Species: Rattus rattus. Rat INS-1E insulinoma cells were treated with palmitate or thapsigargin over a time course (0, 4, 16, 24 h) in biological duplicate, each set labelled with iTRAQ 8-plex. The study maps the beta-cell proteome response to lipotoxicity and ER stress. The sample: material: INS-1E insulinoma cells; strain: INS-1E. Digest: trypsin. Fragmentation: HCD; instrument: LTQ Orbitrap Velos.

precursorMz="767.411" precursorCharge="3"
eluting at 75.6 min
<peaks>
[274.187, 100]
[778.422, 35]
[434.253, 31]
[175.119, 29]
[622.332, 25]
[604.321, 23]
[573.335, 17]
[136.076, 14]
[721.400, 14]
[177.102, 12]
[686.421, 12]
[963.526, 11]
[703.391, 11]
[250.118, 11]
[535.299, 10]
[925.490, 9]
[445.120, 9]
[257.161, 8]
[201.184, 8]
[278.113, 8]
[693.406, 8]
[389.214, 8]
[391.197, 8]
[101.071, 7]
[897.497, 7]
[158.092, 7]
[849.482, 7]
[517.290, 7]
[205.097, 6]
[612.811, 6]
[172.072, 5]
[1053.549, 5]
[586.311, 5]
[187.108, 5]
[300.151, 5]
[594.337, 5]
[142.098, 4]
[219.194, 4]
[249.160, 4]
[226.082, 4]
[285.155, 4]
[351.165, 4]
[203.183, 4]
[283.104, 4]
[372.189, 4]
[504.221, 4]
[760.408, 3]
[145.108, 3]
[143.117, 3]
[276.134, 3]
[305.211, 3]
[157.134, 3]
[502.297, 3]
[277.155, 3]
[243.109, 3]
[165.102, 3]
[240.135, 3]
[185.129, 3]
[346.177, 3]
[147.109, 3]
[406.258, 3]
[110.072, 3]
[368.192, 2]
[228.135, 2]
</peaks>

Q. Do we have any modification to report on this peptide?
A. Yes. Present: an iTRAQ 8-plex tag on the N-terminus.

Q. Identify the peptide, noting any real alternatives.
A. {"(itraq8)-ETSVGFQNGLNYIAIDVR": 0.99}

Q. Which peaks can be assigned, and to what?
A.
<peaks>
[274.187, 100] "y2"
[778.422, 35] "b5"
[434.253, 31] "b1"
[175.119, 29] "y1"
[622.332, 25] "b3"
[604.321, 23] "b3-18"
[573.335, 17] "y5"
[136.076, 14] "immonium Y"
[721.400, 14] "b4"
[177.102, 12] "internal GF-28"
[686.421, 12] "y6"
[963.526, 11] "y8"
[703.391, 11] "b4-18"
[250.118, 11] "internal NY-28"
[535.299, 10] "b2"
[925.490, 9] "b6"
[445.120, 9] "n/a"
[257.161, 8] "y2-17"
[201.184, 8] "n/a"
[278.113, 8] "internal NY"
[693.406, 8] "a4"
[389.214, 8] "y3"
[391.197, 8] "internal LNY"
[101.071, 7] "immonium Q"
[897.497, 7] "a6"
[158.092, 7] "y1-17"
[849.482, 7] "y7"
[517.290, 7] "b2-18"
[205.097, 6] "internal GF"
[612.811, 6] "n/a"
[172.072, 5] "internal NG"
[1053.549, 5] "b7"
[586.311, 5] "n/a"
[187.108, 5] "internal SV"
[300.151, 5] "internal AID"
[594.337, 5] "a3"
[142.098, 4] "n/a"
[219.194, 4] "n/a"
[249.160, 4] "internal YI-28"
[226.082, 4] "n/a"
[285.155, 4] "internal NGL"
[351.165, 4] "n/a"
[203.183, 4] "n/a"
[283.104, 4] "n/a"
[372.189, 4] "y3-17"
[504.221, 4] "n/a"
[760.408, 3] "b5-18"
[145.108, 3] "n/a"
[143.117, 3] "n/a"
[276.134, 3] "internal FQ"
[305.211, 3] "whole tag"
[157.134, 3] "internal IA-28"
[502.297, 3] "y4"
[277.155, 3] "internal YI"
[243.109, 3] "internal QN"
[165.102, 3] "n/a"
[240.135, 3] "n/a"
[185.129, 3] "internal IA"
[346.177, 3] "n/a"
[147.109, 3] "n/a"
[406.258, 3] "a1"
[110.072, 3] "n/a"
[368.192, 2] "n/a"
[228.135, 2] "internal LN"
</peaks>